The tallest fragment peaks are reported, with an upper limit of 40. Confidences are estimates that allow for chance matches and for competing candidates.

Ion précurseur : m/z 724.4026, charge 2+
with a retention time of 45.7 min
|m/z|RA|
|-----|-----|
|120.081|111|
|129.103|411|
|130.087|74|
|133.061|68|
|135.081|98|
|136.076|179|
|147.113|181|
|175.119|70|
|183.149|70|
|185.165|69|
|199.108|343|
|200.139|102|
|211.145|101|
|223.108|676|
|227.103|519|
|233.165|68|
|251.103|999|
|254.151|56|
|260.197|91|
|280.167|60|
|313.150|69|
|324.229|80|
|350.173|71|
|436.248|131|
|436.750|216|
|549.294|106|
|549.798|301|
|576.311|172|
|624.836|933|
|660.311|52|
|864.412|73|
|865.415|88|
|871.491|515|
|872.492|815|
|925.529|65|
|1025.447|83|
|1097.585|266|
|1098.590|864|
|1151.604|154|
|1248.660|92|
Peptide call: AKPPEFYINQIK [0.90]
Modifications: none | Monoisotopic mass: 1446.7871 Da | Share of listed intensity explained: 27% | Bonds covered: 4 of 11 | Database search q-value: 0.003 | Species: Danio rerio | Residues whose order the peaks leave open: A1-K2, P4-Q10
Peak assignments: 120.081 Imm-F; 129.103 y1-H2O; 130.087 y1-NH3; 136.076 Imm-Y; 147.113 y1; 200.139 b2; 260.197 y2; 280.167 b3-NH3; 576.311 y9^2; 624.836 y10^2; 1151.604 y9; 1248.660 y10

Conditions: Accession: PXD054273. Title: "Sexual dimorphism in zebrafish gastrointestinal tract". The sample is from Danio rerio. Experimental condition: material: gastrointestinal tract. Proteins were digested with trypsin. Spectra were recorded on Q Exactive HF using HCD fragmentation.